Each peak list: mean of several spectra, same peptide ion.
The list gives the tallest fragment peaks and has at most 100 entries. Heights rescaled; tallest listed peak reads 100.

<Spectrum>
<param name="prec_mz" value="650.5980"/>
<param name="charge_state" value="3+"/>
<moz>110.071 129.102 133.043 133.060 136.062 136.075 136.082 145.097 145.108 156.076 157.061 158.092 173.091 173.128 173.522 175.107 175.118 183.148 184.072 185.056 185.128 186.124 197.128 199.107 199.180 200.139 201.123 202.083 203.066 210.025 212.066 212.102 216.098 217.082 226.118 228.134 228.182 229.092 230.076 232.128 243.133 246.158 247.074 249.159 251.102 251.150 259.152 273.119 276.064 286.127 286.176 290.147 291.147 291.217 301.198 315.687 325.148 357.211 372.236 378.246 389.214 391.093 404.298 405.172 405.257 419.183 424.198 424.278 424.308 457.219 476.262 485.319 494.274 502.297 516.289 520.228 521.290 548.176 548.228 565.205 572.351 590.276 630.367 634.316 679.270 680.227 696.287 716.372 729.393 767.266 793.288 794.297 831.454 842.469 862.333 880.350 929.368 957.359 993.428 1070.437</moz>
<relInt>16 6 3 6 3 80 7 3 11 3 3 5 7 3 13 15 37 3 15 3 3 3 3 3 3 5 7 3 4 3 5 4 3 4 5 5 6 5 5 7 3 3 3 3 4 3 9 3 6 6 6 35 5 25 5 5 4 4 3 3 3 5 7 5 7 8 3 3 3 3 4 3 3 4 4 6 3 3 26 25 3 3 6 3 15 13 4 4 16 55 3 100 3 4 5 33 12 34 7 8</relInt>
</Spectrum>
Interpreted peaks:
mz,ion
175.118,y1
290.147,y2
405.172,y3
565.205,y4
680.227,y5
767.266,y6
880.350,y7
993.428,y8
259.152,b1
419.183,b2
548.228,b3
679.270,b4
794.297,b5
957.359,b6
1070.437,b7
158.092,y1-NH3
273.119,y2-NH3
548.176,y4-NH3
862.333,y7-H2O
520.228,a3
929.368,a6
173.128,int. LS-CO
185.056,int. SD-H2O
201.123,int. LS
203.066,int. SD
247.074,int. MD
276.064,int. DC(+57.02)
391.093,int. DC(+57.02)D
133.043,imm. C(cam)
136.075,imm. Y
145.108,intact tag
291.147,y2 13C
Best candidate: (+144.10)-NC(+57.02)EMDYLLSDC(+57.02)DDR
Conf.: confident, 99%
Mods: an iTRAQ 4-plex tag on the N-terminus, carbamidomethylation on C2 and carbamidomethylation on C11; Formula: C74[13C]3H120N21[15N]O31S3; Monoisotopic mass: 1948.7723 Da; Intensity explained: 62%; Order taken from the database: none

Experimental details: Sample species: Plasmodium falciparum. Fragmentation type: HCD.